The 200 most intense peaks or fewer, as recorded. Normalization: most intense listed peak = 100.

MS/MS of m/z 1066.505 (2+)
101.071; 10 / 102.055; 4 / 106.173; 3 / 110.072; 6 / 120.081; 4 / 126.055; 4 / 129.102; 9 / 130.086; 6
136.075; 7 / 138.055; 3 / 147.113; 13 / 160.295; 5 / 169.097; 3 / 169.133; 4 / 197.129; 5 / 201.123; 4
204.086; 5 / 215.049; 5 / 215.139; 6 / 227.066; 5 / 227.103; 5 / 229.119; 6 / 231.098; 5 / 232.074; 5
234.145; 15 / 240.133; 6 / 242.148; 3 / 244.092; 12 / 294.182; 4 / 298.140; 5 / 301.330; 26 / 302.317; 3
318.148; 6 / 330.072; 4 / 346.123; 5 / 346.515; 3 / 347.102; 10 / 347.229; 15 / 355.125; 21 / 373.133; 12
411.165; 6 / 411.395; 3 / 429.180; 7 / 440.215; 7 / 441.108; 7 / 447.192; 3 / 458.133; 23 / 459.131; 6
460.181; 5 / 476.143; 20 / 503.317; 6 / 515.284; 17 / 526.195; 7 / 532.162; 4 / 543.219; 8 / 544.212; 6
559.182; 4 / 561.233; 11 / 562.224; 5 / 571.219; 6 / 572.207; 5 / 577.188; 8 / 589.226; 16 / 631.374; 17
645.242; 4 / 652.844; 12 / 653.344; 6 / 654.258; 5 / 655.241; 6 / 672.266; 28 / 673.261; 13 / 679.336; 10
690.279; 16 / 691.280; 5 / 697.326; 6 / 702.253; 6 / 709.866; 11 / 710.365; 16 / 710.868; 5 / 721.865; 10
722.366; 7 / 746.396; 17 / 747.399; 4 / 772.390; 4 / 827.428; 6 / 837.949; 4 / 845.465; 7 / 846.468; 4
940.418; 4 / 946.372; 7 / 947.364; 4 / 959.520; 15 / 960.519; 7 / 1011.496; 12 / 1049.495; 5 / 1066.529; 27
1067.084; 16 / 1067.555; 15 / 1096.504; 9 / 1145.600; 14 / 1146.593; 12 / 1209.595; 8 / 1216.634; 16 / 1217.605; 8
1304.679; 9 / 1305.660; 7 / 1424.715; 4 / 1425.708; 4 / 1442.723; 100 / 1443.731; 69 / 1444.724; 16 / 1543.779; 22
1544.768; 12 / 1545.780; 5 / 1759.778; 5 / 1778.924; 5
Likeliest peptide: EDQCLTPEAWNVDQGVISK (99%)
PTMs: none; Monoisotopic mass: 2130.9892 Da; Bonds covered: 14 of 18; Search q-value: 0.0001; From protein: Striatin (Strn, O55106); Observed mass: 2130.995 Da; Stretches of unproven order: E1-Q3, P7-E8, G15-V16
Labelled peaks: 147.11 y1, 234.15 y2, 347.23 y3, 503.32 y5, 631.37 y6, 746.40 y7, 845.47 y8, 959.52 y9, 1145.60 y10, 1216.63 y11, 1442.72 y13, 721.87 y13++, 1543.78 y14, 772.39 y14++, 373.13 b3, 476.14 b4, 589.23 b5, 690.28 b6, 129.10 y1-H2O, 130.09 y1-NH3, 1424.72 y13-H2O, 227.07 b2-H2O, 355.13 b3-H2O, 458.13 b4-H2O, 571.22 b5-H2O, 572.21 b5-NH3, 672.27 b6-H2O, 673.26 b6-NH3, 102.06 a1, 561.23 a5, 197.13 internal LT-H2O, 201.12 internal IS, 215.14 internal LT, 227.10 internal PE, 232.07 internal QC, 244.09 internal DQ, 298.14 internal PEA, 318.15 internal CLT, 347.10 internal DQC, 697.33 internal PEAWNV, 101.07 imm. Q, 691.28 b6 isotope, 722.37 y13++ isotope, 747.40 y7 isotope, 846.47 y8 isotope, 960.52 y9 isotope, 1425.71 y13-H2O isotope, 1443.73 y13 isotope, 1444.72 y13 2nd isotope

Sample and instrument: The origin of the sample is Mus musculus. Recorded for this sample: strain: C57BL/10J; extract: SDS lysate, MED FASP LysC and trypsin digest. Digested with trypsin. The instrument in this experiment was Q Exactive HF; ions were fragmented by HCD.